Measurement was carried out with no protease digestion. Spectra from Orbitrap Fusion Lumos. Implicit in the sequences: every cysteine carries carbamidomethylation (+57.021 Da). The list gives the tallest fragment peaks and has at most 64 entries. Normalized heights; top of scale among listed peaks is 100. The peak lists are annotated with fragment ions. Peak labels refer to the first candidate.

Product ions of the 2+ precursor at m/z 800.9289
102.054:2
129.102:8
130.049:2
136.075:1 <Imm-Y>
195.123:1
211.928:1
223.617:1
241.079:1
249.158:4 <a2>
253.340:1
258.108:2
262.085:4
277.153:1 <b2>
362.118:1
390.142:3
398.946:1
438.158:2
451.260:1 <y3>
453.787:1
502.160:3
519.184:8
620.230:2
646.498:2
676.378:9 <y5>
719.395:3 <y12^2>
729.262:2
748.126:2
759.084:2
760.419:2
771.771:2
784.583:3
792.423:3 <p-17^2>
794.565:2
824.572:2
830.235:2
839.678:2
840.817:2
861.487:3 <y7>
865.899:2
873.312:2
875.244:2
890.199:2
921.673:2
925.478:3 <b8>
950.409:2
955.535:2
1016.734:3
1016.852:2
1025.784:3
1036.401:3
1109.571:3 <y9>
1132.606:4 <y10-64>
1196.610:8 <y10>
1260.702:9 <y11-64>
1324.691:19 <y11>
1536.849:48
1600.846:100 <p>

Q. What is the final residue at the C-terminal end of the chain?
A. Y, tyrosine.

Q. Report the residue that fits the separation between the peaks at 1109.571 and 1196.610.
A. They sit 87.039 apart, and that matches serine (S) (residue mass 87.032).

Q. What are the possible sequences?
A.
1) YIKSTM(+15.99)GKPQRLY	confident, 99%

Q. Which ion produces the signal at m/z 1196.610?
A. m/z: 1196.610 | Ion: y10 | Description: the last 10 residues (STMGKPQRLY), charge 1+

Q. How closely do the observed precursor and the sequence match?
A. With a calculated m/z of 800.9294, the error comes to -0.7 ppm.

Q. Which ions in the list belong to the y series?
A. y3, y5, y7, y9, y10, y11 and y12.

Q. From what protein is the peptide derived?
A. Large ribosomal subunit protein uL1 (RPL10A, P62906, Homo sapiens), residues 205 to 217.